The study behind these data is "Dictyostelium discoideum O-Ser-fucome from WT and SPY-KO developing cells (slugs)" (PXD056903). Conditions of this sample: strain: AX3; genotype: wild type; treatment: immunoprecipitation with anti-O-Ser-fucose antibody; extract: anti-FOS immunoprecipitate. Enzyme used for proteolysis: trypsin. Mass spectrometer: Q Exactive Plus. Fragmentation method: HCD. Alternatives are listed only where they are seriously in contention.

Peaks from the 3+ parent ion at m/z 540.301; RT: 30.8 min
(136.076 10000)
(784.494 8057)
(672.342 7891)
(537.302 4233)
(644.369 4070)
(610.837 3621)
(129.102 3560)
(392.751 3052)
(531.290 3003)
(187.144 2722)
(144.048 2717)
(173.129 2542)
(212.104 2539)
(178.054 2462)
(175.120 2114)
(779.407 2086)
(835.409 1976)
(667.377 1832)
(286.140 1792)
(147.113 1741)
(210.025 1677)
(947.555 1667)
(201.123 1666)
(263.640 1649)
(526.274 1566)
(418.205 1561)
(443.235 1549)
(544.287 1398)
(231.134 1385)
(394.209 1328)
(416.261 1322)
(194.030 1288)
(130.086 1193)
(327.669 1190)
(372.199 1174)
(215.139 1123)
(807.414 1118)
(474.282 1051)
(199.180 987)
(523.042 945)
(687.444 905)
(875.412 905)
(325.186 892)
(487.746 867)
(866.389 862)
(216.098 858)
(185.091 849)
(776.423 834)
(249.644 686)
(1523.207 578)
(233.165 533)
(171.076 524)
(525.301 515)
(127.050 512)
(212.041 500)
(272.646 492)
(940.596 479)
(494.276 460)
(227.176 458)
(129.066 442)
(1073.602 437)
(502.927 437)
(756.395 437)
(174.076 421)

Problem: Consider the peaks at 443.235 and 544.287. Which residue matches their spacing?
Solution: The residue mass of threonine (T) is 101.048, which matches the gap of 101.052.

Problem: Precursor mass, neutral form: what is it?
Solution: Subtract 1.00728 from the m/z and multiply the result by 3: 1617.881 Da.

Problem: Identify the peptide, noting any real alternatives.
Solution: RSQATQYPNISLIK (high, 99%)

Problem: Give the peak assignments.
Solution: [(136.076, "imm Y"), (784.494, "y7+"), (672.342, "b6+"), (129.102, "y1-H2O+"), (392.751, "y7++"), (187.144, "y3++"), (212.104, "int PN"), (835.409, "b7+"), (147.113, "y1+"), (947.555, "y8+"), (263.640, "b5-H2O++"), (526.274, "b5-H2O+"), (418.205, "b7++"), (443.235, "b4+"), (544.287, "b5+"), (130.086, "y1-NH3+"), (327.669, "b6-H2O++"), (372.199, "b3+"), (807.414, "a7+"), (474.282, "y8++"), (199.180, "int LI-CO"), (687.444, "y6+"), (325.186, "int PNI"), (216.098, "int SQ"), (525.301, "int PNISL"), (272.646, "b5++"), (227.176, "int LI")]
Apparently also in the isolation window: SLKDTESNVLDLQR, charge 3, m/z 539.95; its peaks: y1+ 175.120, b2+ 201.123, y3+ 416.261, y4+ 531.290, y5+ 644.369, b8+ 875.412